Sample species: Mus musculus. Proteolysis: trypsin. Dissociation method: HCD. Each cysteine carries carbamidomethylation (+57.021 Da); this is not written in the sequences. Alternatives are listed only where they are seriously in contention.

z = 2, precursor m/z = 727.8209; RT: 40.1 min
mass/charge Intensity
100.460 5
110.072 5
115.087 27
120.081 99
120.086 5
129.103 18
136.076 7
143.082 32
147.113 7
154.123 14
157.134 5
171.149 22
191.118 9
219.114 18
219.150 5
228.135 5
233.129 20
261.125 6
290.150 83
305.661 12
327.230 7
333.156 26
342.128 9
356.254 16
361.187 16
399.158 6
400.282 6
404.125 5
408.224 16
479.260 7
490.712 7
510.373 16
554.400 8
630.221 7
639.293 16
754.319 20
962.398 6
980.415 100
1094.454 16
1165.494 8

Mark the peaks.
980.415 -> y9; 120.081 -> immonium F; 290.150 -> b2; 143.082 -> b1; 115.087 -> a1; 333.156 -> int. FAN; 754.319 -> y7; 129.103 -> y1-H2O; 219.114 -> int. FA; 408.224 -> y4; 639.293 -> y6; 1094.454 -> y10; 361.187 -> b3; 342.128 -> int. PED; 191.118 -> int. FA-CO; 1165.494 -> y11; 490.712 -> y9 2+; 479.260 -> y5; 630.221 -> int. PEDCAG; 147.113 -> y1; 962.398 -> y9-H2O; 404.125 -> int. DCAG

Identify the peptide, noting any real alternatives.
{"(carb)-VFANPEDCAGFGK": "85%"}